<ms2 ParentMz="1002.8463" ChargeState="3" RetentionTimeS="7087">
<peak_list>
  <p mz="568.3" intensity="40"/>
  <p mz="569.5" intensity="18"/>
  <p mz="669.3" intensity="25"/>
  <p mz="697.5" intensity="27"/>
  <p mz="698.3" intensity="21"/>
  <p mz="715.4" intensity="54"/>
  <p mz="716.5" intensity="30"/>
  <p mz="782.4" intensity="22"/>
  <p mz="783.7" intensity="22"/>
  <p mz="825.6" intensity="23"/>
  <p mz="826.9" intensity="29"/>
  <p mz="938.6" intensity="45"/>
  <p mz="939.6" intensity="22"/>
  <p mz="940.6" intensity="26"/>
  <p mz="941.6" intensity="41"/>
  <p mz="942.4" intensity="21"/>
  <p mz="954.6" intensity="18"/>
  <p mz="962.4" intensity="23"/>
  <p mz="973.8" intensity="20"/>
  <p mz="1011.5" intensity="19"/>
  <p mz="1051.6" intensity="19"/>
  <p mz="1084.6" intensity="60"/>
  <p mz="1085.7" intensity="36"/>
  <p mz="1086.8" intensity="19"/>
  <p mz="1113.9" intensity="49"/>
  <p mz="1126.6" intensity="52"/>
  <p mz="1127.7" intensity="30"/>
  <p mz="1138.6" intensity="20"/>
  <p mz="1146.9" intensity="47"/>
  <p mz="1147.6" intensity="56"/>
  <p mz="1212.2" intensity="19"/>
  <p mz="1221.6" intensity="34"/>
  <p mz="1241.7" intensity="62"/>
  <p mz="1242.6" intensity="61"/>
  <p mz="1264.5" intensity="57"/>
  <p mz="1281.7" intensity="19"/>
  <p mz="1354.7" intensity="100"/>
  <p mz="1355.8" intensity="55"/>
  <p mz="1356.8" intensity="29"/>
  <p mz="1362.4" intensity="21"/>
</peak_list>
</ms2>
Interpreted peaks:
mz,ion
669.3,y6
782.4,y7 +L
954.6,y9 +GD
1011.5,y10 +G
1126.6,y11 +D
1241.7,y12 +D
1354.7,y13 +L
962.4,y18 2+
1146.9,y22 2+
715.4,b6
1084.6,b10
826.9,b15 2+
568.3,y5 or b5
697.5,b6-H2O or y20-H2O 3+
716.5,b6 13C
1085.7,b10 13C
1127.7,y11 13C
1242.6,y12 13C
1355.8,y13 13C
Call: [Gln->pyro-Glu]-QQLKSFPSGKPLNMILDDGGDLTALVHE - fairly high, 90%
Elemental formula: C133H212N34O43S
Monoisotopic mass: 3005.5168 Da
Mass error: +0.1 ppm
Matched intensity: 57%
Bond coverage: 9 of 27
Source protein: Adenosylhomocysteinase (pi047, O13639)

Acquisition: Species sampled: Schizosaccharomyces pombe OY26. Recorded for this sample: strain: oy26; material: whole cell lysate; extract: in-gel digest with GluC. Proteins were cut into peptides with Glu-C. The spectra come from LTQ Orbitrap Elite, and fragmentation was by CID. Low-resolution MS/MS; allow 0.5 m/z on fragment masses.